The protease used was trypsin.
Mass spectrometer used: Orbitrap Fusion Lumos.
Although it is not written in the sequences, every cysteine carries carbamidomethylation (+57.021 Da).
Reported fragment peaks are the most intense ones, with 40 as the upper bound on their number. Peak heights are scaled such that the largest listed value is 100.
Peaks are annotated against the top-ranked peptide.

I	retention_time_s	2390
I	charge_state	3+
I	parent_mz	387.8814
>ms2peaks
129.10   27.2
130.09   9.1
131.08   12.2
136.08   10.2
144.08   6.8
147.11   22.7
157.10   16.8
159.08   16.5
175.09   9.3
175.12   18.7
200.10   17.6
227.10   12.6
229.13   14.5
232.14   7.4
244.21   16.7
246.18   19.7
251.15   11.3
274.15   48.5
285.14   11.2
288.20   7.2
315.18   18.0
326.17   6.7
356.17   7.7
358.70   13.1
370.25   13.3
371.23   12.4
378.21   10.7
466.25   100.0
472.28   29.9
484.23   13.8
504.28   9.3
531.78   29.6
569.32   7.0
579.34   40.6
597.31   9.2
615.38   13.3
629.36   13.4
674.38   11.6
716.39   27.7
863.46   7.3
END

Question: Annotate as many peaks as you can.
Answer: 466.25 y4, 579.34 y5, 531.78 y10++, 716.39 y6, 129.10 a2, 175.12 y1, 200.10 GAA internal, 157.10 b2, 358.70 y6++, 251.15 HL internal, 285.14 FH internal, 356.17 AFH internal, 232.14 y2, 863.46 y7

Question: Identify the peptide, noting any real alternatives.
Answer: VGAAFHLPHGR
How sure: firm

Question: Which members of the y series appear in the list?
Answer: y1, y2, y4, y5, y6, y7 and y10.

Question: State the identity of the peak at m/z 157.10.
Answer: m/z 157.10: b2, the first 2 residues (VG), charge 1+.